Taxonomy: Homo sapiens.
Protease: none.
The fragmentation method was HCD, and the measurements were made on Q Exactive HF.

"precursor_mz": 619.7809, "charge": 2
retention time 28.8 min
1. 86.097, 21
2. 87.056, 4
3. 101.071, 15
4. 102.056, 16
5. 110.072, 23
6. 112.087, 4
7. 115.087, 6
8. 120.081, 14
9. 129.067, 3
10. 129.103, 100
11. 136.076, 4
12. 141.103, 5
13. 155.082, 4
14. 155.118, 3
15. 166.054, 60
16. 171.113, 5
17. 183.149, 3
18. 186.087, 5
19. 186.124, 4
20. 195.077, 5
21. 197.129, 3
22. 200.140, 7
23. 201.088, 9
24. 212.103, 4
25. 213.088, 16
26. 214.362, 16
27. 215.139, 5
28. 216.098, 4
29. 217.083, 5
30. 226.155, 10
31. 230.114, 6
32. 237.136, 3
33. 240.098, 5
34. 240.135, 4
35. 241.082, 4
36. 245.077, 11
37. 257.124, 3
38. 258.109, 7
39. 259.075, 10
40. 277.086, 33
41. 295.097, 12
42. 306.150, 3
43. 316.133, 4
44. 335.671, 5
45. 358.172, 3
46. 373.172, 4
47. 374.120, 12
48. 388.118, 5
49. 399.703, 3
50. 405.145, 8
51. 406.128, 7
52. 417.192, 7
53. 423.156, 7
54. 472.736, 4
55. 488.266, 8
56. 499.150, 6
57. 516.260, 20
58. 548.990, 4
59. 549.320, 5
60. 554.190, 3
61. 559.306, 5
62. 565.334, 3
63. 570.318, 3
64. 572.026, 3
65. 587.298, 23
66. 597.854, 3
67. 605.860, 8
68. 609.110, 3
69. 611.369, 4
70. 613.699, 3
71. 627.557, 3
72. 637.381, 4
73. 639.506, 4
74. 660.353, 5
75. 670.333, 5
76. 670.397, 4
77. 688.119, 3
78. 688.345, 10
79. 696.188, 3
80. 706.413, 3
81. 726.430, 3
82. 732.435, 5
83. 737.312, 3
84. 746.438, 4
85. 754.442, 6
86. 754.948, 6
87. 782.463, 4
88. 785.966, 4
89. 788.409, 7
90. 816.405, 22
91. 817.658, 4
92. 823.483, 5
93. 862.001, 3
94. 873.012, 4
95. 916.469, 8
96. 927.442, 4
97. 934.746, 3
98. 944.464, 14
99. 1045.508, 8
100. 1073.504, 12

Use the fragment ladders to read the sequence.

From precursor m/z 619.7809 and charge 2+, the neutral mass comes to 1237.547 Da.

The y ladder begins at 19.018 (water plus a proton) and is read from the C-terminus:
y1 166.054: +147.036 = M(+15.99)
y2 295.097: +129.043 = E
y3 423.156: +128.059 = Q
From the last y ion up to MH+: 815.40 = residues not identified by this step

b series, N-terminal end first, starting from the mass of a proton (1.007):
b 417.192: +416.185 = residues not identified by this step
b 516.260: +99.068 = V
b 587.298: +71.038 = A
b 688.345: +101.047 = T
b 816.405: +128.060 = Q
b 944.464: +128.059 = Q
b 1073.504: +129.040 = E
Going from the last b ion to the whole peptide (MH+ minus water): 147.04 = M(+15.99)

Result: {416.185}VATQQEM(ox), incomplete where a mass is shown.

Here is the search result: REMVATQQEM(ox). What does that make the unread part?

REM weighs 416.184, for the gap of 416.185.
Peptide mass: 1237.543 Da (calculated).

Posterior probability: 0.99
Peak labels: 166.054: y1, 295.097: y2, 423.156: y3, 417.192: b3, 516.260: b4, 587.298: b5, 688.345: b6, 816.405: b7, 944.464: b8, 472.736: b8^2, 1073.504: b9, 277.086: y2-H2O, 405.145: y3-H2O, 406.128: y3-NH3, 670.333: b6-H2O, 335.671: b6-H2O^2, 399.703: b7-H2O^2, 927.442: b8-NH3, 488.266: a4, 559.306: a5, 660.353: a6, 788.409: a7, 916.469: a8, 1045.508: a9, 358.172: int. TQQ, 101.071: immonium Q, 102.056: immonium E, 112.087: immonium R-NH3